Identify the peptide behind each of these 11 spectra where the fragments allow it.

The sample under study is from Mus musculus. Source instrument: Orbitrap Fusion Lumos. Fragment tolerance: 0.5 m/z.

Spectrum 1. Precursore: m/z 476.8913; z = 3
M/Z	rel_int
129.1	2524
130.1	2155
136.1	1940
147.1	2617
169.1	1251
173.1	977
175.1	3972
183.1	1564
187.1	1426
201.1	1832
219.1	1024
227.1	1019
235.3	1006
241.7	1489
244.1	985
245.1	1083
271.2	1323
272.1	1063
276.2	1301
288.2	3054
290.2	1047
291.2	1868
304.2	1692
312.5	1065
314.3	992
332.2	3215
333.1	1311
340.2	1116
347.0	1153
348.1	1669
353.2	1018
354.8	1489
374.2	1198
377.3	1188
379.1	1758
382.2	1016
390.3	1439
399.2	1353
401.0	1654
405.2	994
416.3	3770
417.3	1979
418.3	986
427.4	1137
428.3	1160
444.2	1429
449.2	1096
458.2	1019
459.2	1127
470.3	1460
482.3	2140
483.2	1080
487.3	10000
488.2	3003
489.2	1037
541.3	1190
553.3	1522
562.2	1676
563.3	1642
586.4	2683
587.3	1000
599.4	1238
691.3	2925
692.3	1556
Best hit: C[Carbamidomethyl]T[Phospho]VC[Carbamidomethyl]AK[Acetyl]VAQLR selected as M+1 85% / [Acetyl]-C[Carbamidomethyl]T[Phospho]VC[Carbamidomethyl]AKVAQLR selected as M+1 15%
Share of listed intensity explained: 30%
Bonds covered: 5 of 10
Protein: Synaptotagmin-like protein 5 (Sytl5, Q80T23)
Peak labels for the first candidate:
  175.1 y1
  244.1 b2-H3PO4 or y4(2+)
  288.2 y2
  399.2 y3-NH3
  416.3 y3
  444.2 parent-H3PO4(3+)
  470.3 y4-NH3
  487.3 y4
  488.2 y4 M+1
  586.4 y5
  587.3 y5 M+1

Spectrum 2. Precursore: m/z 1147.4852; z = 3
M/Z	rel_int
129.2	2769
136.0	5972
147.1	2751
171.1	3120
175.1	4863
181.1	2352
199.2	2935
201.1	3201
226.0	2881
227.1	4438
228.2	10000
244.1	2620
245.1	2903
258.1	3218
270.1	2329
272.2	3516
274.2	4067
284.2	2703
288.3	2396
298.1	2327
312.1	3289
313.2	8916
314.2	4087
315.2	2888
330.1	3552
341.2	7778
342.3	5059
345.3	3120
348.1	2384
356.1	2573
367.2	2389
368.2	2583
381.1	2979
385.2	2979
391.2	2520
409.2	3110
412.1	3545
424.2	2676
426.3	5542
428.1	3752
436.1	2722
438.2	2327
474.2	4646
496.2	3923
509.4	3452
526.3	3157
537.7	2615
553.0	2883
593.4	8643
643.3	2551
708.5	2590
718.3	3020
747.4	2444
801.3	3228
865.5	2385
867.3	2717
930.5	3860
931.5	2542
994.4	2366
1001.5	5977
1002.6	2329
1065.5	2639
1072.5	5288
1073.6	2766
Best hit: not identified

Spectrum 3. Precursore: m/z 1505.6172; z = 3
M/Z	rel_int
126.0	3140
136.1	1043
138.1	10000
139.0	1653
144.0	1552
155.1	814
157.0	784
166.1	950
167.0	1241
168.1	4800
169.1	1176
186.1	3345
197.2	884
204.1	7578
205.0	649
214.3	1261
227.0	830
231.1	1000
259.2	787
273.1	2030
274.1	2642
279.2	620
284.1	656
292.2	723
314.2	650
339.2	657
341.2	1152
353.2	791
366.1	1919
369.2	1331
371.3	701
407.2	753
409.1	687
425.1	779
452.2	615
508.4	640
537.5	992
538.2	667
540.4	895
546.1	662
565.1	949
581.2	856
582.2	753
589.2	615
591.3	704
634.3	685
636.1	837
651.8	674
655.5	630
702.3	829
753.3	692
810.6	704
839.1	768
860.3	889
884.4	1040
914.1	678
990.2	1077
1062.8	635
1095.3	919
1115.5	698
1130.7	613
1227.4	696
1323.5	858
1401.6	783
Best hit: not identified

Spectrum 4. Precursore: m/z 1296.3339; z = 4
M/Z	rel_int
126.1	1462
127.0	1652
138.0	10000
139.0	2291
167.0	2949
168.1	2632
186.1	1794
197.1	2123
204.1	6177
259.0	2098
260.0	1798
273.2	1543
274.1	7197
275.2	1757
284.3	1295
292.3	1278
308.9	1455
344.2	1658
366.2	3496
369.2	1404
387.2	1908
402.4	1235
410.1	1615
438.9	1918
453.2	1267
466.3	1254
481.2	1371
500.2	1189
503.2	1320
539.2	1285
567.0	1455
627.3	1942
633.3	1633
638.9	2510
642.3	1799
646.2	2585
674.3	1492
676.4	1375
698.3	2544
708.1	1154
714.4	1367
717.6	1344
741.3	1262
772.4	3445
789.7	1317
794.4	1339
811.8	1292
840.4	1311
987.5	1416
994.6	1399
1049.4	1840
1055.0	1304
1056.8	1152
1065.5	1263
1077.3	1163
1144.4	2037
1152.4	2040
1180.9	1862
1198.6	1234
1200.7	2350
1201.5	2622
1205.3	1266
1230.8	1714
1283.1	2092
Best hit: no reliable match

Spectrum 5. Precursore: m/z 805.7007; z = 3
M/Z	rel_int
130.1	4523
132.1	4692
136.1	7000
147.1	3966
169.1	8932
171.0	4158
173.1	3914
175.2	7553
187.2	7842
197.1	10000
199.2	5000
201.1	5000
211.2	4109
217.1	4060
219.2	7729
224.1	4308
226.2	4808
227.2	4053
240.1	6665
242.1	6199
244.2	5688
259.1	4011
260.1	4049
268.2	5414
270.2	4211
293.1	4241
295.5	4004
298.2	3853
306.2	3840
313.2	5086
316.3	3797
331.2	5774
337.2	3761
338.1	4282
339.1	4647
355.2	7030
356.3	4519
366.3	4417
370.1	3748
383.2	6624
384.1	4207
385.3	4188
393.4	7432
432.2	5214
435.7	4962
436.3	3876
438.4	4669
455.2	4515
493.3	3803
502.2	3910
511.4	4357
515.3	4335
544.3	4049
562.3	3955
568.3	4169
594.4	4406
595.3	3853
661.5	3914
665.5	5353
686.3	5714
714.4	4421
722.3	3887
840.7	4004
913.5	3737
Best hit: not identified

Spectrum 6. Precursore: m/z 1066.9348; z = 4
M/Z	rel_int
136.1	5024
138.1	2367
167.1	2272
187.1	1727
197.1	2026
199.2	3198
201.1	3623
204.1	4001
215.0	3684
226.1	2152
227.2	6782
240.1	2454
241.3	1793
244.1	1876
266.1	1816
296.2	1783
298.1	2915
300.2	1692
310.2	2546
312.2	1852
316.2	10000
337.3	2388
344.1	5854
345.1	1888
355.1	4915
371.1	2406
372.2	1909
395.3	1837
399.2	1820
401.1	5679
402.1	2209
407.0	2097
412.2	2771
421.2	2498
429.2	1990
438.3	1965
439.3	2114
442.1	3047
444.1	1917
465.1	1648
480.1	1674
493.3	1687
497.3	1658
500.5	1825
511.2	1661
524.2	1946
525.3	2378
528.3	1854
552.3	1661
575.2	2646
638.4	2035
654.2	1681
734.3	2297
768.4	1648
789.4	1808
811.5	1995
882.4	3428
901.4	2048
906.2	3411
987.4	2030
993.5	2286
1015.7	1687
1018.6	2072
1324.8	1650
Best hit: unknown

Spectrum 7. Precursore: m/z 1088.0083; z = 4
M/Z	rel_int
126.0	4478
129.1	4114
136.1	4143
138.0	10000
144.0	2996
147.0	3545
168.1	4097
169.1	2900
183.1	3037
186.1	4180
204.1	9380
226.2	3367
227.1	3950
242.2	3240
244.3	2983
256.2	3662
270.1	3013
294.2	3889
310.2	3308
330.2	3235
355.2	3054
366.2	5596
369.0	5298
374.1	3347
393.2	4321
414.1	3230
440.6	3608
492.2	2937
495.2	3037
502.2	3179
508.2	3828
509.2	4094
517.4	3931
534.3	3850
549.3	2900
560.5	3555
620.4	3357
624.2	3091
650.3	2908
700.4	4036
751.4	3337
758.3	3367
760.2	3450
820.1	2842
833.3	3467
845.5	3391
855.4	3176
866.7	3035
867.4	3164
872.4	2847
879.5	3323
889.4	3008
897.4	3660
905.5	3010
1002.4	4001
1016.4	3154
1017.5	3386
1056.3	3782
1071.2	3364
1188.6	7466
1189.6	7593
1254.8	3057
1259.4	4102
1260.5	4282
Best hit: no reliable match

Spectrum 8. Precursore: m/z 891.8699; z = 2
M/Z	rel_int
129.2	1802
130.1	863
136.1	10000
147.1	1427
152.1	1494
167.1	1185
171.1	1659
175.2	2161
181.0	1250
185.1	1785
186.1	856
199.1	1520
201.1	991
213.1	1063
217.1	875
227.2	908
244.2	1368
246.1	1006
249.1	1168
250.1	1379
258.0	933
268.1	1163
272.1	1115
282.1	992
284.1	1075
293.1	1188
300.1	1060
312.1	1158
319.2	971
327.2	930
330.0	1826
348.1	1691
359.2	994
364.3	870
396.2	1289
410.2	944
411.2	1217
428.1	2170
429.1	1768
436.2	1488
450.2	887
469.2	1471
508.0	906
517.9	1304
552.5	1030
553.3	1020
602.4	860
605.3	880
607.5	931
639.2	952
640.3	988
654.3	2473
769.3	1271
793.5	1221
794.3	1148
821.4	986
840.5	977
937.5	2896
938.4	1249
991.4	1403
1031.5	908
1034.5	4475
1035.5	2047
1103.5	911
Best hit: [Gln->pyro-Glu]-QGSPTQS[Phospho]PPADTSFGSR 50% / [Gln->pyro-Glu]-QGS[Phospho]PTQSPPADTSFGSR 30% / [Gln->pyro-Glu]-QGSPT[Phospho]QSPPADTSFGSR 15%
Protein: Regulating synaptic membrane exocytosis protein 1 (Rims1, Q99NE5)
Peak labels for the first candidate:
  152.1 b2-NH3
  175.2 y1
  244.2 y2-H2O
  319.2 y3
  436.2 b5-H2O
  469.2 y9(2+)
  517.9 y10(2+)
  553.3 y5
  654.3 y6
  769.3 y7
  840.5 y8
  937.5 y9
  938.4 y9 M+1
  1031.5 b11-H3PO4
  1034.5 y10
  1035.5 y10 M+1
  1103.5 y11-H3PO4

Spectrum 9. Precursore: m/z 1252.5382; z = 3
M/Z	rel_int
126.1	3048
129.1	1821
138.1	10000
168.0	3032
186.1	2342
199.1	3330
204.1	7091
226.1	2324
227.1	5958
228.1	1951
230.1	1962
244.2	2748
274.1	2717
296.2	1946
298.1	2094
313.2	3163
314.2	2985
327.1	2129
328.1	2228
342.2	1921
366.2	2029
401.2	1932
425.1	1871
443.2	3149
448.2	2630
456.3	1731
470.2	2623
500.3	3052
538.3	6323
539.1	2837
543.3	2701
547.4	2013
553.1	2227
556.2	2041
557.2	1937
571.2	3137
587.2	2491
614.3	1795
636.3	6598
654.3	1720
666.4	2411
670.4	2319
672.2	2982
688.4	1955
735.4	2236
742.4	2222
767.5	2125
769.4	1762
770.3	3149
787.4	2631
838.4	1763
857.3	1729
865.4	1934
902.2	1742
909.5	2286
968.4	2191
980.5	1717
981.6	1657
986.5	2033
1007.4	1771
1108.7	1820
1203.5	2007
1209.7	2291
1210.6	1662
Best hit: not identified

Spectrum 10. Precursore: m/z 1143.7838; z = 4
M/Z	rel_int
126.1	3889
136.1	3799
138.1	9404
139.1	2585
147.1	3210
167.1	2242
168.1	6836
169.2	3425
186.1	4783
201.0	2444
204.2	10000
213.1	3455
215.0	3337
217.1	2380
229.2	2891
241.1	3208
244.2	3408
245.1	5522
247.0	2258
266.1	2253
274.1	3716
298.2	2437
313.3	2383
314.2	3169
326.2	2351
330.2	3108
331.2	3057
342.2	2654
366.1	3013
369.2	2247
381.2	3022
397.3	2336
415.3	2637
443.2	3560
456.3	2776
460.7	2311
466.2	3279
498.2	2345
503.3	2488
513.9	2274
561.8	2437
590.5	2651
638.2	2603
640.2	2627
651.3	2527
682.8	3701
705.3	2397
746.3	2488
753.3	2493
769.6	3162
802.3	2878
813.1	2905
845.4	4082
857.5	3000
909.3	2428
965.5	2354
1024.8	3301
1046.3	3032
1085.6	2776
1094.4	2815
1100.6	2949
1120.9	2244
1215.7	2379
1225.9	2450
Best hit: not identified

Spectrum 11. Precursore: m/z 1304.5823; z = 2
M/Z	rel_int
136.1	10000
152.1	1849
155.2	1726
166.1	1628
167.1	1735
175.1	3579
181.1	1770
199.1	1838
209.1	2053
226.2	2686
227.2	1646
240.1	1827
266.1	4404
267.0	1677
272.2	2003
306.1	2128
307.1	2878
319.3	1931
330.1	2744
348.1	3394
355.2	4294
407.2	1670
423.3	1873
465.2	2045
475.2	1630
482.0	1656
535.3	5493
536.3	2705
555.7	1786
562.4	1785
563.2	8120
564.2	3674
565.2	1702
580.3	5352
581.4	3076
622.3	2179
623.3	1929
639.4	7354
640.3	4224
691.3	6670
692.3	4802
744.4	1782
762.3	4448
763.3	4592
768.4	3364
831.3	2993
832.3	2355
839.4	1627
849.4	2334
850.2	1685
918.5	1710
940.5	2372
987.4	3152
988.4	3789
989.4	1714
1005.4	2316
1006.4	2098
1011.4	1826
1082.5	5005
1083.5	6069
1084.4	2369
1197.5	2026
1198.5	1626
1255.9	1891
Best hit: no confident match